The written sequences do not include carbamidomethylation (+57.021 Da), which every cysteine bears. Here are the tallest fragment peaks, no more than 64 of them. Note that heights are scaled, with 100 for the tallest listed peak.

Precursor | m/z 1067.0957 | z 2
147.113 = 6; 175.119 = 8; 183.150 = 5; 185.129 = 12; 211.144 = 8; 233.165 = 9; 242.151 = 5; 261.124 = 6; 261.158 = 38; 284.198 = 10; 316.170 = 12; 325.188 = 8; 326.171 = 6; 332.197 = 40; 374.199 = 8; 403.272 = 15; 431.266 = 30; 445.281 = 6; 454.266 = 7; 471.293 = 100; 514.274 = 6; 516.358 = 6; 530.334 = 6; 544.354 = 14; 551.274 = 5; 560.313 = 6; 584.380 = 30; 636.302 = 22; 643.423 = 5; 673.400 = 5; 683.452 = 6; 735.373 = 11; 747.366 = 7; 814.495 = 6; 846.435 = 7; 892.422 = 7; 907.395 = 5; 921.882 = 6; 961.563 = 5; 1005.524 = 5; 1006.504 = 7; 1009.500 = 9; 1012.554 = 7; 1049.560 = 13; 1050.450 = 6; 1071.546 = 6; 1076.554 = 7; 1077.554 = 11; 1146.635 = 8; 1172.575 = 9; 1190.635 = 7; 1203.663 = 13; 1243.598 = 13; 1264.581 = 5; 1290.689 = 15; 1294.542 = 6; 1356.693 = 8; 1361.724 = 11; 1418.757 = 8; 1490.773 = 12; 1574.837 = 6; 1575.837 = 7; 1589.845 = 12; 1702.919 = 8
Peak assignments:
147.113,y1
471.293,y4
584.380,y5
683.452,y6
814.495,y7
961.563,y8
1146.635,y11
1203.663,y12
1290.689,y13
1361.724,y14
1490.773,y15
1589.845,y16
1702.919,y17
261.158,b2
332.197,b3
431.266,b4
544.354,b5
643.423,b6
454.266,y4-NH3
233.165,a2
403.272,a4
516.358,a5
183.150,internal LP-CO
185.129,internal LA
211.144,internal LP
284.198,internal LAV
325.188,internal PLN
Best match: FLAVIVEASGGGAFMVLPLNK - 99%
Modifications: none
Chemical formula: C100H161N23O26S
Calculated monoisotopic mass: 2132.1704 Da
Intensity explained: 61%
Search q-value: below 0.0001
From protein: Coronin-1B (Coro1b, Q9WUM3)
Protein's organism: Mus musculus

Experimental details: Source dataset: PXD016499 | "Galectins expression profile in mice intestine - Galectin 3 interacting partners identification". Sample source (organism): Mus musculus. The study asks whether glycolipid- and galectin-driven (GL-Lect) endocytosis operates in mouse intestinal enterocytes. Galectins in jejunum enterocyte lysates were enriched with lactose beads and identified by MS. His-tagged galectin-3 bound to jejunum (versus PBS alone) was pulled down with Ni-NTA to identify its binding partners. Conditions of this sample: strain: C57BL/6; material: jejunum enterocytes. Enzymatic digestion was performed using trypsin. Fragmentation by HCD.